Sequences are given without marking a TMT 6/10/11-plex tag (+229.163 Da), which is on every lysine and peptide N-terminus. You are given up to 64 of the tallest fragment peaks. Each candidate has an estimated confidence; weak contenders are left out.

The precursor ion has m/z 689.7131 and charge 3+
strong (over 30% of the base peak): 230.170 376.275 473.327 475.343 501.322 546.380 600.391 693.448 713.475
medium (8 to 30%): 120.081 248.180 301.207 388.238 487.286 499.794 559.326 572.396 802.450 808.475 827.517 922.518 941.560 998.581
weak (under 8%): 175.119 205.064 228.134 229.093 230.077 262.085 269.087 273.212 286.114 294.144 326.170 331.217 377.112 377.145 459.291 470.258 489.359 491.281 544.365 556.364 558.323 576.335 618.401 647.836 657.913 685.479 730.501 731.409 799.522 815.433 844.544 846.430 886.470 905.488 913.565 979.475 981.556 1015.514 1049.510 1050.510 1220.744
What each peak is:
376.275 y1+
475.343 y2+
546.380 y3+
693.448 y4+
808.475 y5+
922.518 y6+
331.217 b1+
388.238 b2+
501.322 b3+
600.391 b4+
713.475 b5+
827.517 b6+
941.560 b7+
998.581 b8+
905.488 y6-NH3+
981.556 b8-NH3+
473.327 a3+
572.396 a4+
685.479 a5+
799.522 a6+
913.565 a7+
205.064 internal GM(ox)
228.134 internal LN
229.093 internal NN
230.077 internal ND
262.085 internal M(ox)N
286.114 internal NNG
377.112 internal M(ox)ND
377.145 internal NDF
120.081 imm F
230.170 tag ion
Top candidate: TGIVLNNGM(ox)NDFAVK, probability 0.99
Modifications: oxidation on M9
Precursor mass error: -3.0 ppm
Explained intensity: 79%
Bonds covered: 14 of 14
Order taken from the database: none

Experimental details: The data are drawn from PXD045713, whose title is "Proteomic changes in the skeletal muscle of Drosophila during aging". The sample comes from Drosophila melanogaster. Enzyme: trypsin. The peptide ions were fragmented by HCD; the mass spectrometer was Orbitrap Fusion.